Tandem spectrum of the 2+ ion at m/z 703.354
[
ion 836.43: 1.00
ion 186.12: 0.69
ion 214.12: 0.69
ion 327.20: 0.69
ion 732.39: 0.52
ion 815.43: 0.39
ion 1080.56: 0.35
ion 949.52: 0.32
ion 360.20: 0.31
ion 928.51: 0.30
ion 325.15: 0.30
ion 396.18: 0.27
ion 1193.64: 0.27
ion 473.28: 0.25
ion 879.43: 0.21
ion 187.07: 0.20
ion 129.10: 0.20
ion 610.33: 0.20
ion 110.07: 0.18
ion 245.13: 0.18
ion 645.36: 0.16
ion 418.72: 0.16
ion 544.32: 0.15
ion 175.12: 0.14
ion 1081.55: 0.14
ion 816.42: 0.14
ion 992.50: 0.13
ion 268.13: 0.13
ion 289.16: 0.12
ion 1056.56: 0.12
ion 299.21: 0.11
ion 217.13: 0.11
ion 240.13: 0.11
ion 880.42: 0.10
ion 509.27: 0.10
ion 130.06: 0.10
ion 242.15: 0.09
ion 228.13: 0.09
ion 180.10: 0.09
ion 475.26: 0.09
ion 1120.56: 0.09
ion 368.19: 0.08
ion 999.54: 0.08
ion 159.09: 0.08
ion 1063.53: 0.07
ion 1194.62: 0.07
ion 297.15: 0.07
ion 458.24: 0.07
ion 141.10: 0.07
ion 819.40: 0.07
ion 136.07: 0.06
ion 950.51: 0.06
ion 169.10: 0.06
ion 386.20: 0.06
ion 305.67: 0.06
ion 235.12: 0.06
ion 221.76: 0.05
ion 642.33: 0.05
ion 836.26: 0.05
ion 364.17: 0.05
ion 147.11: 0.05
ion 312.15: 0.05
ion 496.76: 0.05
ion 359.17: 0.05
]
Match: EGVGALM(ox)STAIAGGR [99%]
Modifications: oxidation on M7
Calculated monoisotopic mass: 1404.7031 Da
Share of listed intensity explained: 37%
Cleavages seen: 11 of 14
Species: Nitrospira moscoviensis
Annotation: y1 175.12, b2 187.07, internal-VGA 228.13, internal-GAL 242.15, b3-H2O 268.13, y3 289.16, b4-H2O 325.15, y4 360.20, b5-H2O 396.18, y5 473.28, y10 2+ 496.76, b6-H2O 509.27, y6 544.32, y13 2+ 610.33, y7 645.36, y8 732.39, y9-CH4SO 815.43, y9 879.43, y10-CH4SO 928.51, y10 992.50, y12 1120.56
Probably mixed in: NVLMLPEHAVQR (2+, m/z 703.88): b2 214.12, b3 327.20, b4 458.24, y7 836.43, y8 949.52, y9 1080.56, y10 1193.64

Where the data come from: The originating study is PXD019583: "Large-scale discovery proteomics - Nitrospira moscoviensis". In terms of species, the sample is from Nitrospira moscoviensis. The proteins were cleaved with trypsin. The experiment used Q Exactive as its mass spectrometer.